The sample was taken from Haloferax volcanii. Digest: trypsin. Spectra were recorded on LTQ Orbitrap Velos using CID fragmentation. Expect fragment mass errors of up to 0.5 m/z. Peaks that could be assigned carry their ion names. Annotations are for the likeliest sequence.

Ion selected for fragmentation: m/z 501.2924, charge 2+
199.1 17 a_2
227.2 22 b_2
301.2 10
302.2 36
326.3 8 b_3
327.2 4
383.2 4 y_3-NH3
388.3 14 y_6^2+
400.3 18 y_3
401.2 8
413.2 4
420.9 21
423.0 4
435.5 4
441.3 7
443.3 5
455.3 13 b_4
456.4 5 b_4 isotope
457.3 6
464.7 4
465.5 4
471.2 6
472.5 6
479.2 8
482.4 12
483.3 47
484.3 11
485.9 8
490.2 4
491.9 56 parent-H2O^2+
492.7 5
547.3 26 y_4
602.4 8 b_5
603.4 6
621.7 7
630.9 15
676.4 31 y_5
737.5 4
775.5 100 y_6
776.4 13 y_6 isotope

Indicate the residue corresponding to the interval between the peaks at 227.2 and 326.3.
Gap: 99.1 | Match: valine (V) | Residue mass: 99.1

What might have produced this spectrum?
LIVEFPQR
Estimated confidence: high, 99%

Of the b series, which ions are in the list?
b2, b3, b4 and b5.

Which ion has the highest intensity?
Peak at m/z 775.5, assigned y_6: the last 6 residues (VEFPQR), charge 1+.